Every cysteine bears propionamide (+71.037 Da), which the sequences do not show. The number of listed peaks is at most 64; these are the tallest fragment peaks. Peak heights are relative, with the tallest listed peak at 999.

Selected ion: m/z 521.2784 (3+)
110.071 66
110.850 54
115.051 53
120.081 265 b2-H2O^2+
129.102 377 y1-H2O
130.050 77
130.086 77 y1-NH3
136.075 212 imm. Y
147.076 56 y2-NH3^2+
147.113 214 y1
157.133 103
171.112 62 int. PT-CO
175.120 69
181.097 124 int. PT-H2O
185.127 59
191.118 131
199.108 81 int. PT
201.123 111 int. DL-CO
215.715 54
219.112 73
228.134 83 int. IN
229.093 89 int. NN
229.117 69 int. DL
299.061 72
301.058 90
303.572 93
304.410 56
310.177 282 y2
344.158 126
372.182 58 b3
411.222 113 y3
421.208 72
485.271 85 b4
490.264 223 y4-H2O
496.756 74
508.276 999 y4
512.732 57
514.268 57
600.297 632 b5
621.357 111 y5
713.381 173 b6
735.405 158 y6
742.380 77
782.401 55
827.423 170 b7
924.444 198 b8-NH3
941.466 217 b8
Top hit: KQDLDINNIPTYK, probability 99%
Modifications: none
Calculated mass: 1560.8148 Da
Matched intensity: 77%
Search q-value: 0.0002
Precursor neutral mass: 1560.813 Da
Specificity: one end was not made by the enzyme

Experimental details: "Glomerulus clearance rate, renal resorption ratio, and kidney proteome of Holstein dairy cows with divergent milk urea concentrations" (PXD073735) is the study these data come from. The analysed material came from Bos taurus. The sample: strain: German Holstein; material: kidney cortex and medulla; medium: total mixed ration, 15% crude protein. Proteolytic enzyme: trypsin. The spectra were recorded on Q Exactive HF.